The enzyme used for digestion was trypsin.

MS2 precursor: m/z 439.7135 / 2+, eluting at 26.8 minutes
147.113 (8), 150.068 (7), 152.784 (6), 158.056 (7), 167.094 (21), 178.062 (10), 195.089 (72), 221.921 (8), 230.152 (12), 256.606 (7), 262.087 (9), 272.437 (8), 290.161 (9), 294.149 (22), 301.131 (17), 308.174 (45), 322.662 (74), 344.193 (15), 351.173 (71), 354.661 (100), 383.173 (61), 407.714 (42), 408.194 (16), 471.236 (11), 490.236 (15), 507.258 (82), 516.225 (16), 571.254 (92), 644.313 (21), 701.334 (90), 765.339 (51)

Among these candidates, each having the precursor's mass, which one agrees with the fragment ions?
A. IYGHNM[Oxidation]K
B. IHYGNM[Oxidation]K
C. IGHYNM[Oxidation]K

Answer: C

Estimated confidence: high, 99%
Peaks accounted for: 147.11 is y1 | 294.15 is y2 | 408.19 is y3 | 571.25 is y4 | 354.66 is y5^2 | 765.34 is y6 | 383.17 is y6^2 | 308.17 is b3 | 471.24 is b4 | 230.15 is y2-64 | 344.19 is y3-64 | 507.26 is y4-64 | 644.31 is y5-64 | 322.66 is y5-64^2 | 701.33 is y6-64 | 351.17 is y6-64^2 | 290.16 is b3-18 | 407.71 is parent-64^2 | 167.09 is internal GH-28 | 195.09 is internal GH | 262.09 is internal NM[Oxidation] | 301.13 is internal HY